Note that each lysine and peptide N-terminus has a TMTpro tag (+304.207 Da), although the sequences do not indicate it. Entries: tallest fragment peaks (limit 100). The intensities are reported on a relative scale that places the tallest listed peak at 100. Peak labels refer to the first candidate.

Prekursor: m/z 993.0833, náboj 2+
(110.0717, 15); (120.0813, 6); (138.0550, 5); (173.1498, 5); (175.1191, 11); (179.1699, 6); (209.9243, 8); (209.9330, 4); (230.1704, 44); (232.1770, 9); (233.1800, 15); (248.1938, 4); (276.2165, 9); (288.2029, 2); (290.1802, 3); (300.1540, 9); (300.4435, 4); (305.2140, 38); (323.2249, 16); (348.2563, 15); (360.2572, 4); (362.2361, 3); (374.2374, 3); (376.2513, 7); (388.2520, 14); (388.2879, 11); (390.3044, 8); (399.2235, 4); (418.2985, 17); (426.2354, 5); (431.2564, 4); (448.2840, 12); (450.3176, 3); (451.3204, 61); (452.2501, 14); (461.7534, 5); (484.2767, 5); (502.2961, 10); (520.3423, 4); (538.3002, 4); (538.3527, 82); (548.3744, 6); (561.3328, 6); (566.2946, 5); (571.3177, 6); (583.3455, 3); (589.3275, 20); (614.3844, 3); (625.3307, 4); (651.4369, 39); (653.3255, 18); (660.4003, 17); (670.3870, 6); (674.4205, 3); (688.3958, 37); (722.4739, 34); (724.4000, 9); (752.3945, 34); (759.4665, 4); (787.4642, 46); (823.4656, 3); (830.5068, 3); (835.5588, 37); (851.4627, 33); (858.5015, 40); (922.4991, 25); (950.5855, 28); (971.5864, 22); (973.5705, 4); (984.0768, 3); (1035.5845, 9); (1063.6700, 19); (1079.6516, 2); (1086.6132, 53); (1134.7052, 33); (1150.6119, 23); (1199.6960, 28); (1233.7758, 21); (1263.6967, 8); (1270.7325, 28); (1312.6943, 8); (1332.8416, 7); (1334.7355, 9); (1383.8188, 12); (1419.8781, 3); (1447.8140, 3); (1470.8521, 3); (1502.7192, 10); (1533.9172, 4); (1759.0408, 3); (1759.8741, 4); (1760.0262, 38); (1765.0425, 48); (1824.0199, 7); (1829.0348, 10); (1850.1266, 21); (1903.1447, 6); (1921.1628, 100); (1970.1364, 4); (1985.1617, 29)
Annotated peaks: 451.3204 = y1 +K, 538.3527 = y2 +S, 651.4369 = y3 +I, 722.4739 = y4 +A, 835.5588 = y5 +L, 950.5855 = y6 +D, 1063.6700 = y7 +L, 1134.7052 = y8 +A, 1233.7758 = y9 +V, 1332.8416 = y10 +V, 1419.8781 = y11 +S, 1533.9172 = y12 +N, 452.2501 = b1 +M(ox), 566.2946 = b2 +N, 653.3255 = b3 +S, 752.3945 = b4 +V, 851.4627 = b5 +V, 922.4991 = b6 +A, 1035.5845 = b7 +L, 1150.6119 = b8 +D, 1263.6967 = b9 +L, 1334.7355 = b10 +A, 1447.8140 = b11 +I, 520.3423 = y2-H2O, 502.2961 = b2-CH4SO, 589.3275 = b3-CH4SO, 688.3958 = b4-CH4SO, 787.4642 = b5-CH4SO, 858.5015 = b6-CH4SO, 971.5864 = b7-CH4SO, 1086.6132 = b8-CH4SO, 1199.6960 = b9-CH4SO, 1270.7325 = b10-CH4SO, 1383.8188 = b11-CH4SO, 1470.8521 = b12-CH4SO, 538.3002 = a2, 625.3307 = a3, 724.4000 = a4, 823.4656 = a5, 984.0768 = prec-H2O++, 1985.1617 = prec, 300.1540 = internal ALD, 399.2235 = internal VALD, 305.2140 = whole tag
Proposed sequence: M(ox)NSVVALDLAISK
Match confidence: almost certain
Also possible: none in contention
Formula: C75[13C]14H155N17[15N]4O26S; Calculated monoisotopic mass: 1984.1524 Da; Explained intensity: 61%; Backbone bonds with an ion: 12 of 12; Stretches of unproven order: none

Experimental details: The sample was taken from Homo sapiens. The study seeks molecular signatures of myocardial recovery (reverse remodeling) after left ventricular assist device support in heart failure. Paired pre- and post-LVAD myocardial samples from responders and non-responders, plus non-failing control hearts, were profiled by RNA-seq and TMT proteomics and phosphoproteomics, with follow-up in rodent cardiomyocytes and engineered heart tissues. Proteins were subjected to digestion with trypsin. Analysis was carried out on Q Exactive HF-X. The peak lists were processed by MaxQuant, which moves fragments of known charge to their 1+ m/z.